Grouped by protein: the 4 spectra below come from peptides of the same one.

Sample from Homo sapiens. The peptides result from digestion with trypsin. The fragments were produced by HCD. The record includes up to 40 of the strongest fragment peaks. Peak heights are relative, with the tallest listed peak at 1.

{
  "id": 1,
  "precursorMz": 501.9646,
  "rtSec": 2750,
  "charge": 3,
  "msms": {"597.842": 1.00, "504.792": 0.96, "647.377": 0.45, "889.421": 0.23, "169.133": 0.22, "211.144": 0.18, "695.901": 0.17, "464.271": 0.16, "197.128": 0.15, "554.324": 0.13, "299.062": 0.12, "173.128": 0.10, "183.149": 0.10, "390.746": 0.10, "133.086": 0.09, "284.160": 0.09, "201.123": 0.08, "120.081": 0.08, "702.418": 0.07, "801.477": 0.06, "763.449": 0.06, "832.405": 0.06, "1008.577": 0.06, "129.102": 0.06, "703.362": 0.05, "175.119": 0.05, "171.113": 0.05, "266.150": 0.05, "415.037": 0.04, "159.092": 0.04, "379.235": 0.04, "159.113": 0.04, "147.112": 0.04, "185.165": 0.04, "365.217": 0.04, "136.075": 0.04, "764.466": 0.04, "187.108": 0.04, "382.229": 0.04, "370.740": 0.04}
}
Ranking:
#1 LPVSVPMPIARPAR - secure
Explained peaks: {"159.11": "VS-CO internal", "169.13": "PV-CO internal", "175.12": "y1+", "183.15": "a2+", "187.11": "VS internal", "197.13": "PV internal", "211.14": "b2+", "266.15": "PVS-H2O internal", "284.16": "PVS internal", "379.24": "b4-H2O+", "382.23": "y7-NH3++", "390.75": "y7++", "464.27": "y13+++", "504.79": "y9++", "554.32": "y10++", "597.84": "y11++", "647.38": "y12++", "695.90": "y13++", "1008.58": "y9+"}

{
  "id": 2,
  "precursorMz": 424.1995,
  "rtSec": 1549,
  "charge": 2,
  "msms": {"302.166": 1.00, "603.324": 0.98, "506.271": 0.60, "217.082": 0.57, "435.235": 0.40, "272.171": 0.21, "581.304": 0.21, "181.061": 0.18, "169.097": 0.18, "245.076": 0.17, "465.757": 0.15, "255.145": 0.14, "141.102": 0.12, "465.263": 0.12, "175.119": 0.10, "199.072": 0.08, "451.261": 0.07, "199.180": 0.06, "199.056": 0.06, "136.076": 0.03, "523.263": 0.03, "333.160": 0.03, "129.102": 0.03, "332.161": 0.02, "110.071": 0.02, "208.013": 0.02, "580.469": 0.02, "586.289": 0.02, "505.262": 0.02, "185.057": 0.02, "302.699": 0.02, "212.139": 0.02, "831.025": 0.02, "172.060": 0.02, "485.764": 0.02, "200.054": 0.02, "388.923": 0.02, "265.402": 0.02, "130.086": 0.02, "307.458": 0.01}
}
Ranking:
#1 DEPAYPR - secure
Explained peaks: {"136.08": "imm. Y", "141.10": "PA-CO internal", "169.10": "PA internal", "175.12": "y1+", "217.08": "a2+", "245.08": "b2+", "255.15": "y2-NH3+", "272.17": "y2+", "302.17": "y5++", "332.16": "PAY internal", "435.24": "y3+", "506.27": "y4+", "603.32": "y5+"}

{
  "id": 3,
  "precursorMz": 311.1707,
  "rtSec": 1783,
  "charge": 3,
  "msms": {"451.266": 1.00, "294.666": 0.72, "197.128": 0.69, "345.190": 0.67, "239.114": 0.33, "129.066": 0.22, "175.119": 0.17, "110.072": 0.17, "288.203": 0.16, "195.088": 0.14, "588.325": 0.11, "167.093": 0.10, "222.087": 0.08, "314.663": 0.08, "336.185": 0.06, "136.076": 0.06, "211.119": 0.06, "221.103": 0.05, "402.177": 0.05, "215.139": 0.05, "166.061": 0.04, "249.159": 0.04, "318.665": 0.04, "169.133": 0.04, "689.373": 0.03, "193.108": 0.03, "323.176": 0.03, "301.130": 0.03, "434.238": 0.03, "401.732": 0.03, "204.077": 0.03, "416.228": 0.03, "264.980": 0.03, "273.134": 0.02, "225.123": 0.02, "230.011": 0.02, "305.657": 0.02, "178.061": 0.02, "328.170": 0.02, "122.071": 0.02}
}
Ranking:
#1 EITHYIR - secure
Explained peaks: {"110.07": "imm. H", "136.08": "imm. Y", "175.12": "y1+", "211.12": "TH-CO internal", "215.14": "a2+", "221.10": "TH-H2O internal", "225.12": "b2-H2O+", "239.11": "TH internal", "273.13": "HY-CO internal", "288.20": "y2+", "294.67": "y4++", "301.13": "HY internal", "336.19": "y5-H2O++", "345.19": "y5++", "401.73": "y6++", "402.18": "THY internal", "434.24": "y3-NH3+", "451.27": "y3+", "588.33": "y4+", "689.37": "y5+"}

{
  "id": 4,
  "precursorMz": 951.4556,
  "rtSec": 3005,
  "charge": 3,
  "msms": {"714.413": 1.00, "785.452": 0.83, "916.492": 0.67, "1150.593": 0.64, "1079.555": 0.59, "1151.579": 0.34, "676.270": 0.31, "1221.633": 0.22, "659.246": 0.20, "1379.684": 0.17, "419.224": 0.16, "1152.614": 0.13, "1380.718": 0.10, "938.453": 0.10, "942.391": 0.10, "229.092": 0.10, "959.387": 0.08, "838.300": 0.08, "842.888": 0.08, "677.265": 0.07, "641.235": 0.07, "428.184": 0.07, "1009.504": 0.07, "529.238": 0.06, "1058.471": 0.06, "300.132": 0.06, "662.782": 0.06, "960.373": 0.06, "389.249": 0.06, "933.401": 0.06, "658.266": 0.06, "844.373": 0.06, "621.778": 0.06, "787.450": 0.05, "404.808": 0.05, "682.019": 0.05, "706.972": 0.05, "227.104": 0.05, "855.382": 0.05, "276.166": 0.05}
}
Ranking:
#1 NNAQTM[Oxidation]PGEVNSTLGTAAYMAPEVITR - secure
Explained peaks: {"227.10": "PE internal", "229.09": "b2+", "276.17": "y2+", "300.13": "b3+", "389.25": "y3+", "428.18": "b4+", "529.24": "b5+", "658.27": "b6-H2O+", "659.25": "b6-NH3+", "676.27": "b6+", "714.41": "y6+", "785.45": "y7+", "916.49": "y8+", "959.39": "b9+", "1058.47": "b10+", "1079.56": "y9+", "1150.59": "y10+", "1221.63": "y11+", "1379.68": "y13+"}

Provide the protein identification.
Mitogen-activated protein kinase kinase kinase 4 (MAP3K4, Q9Y6R4).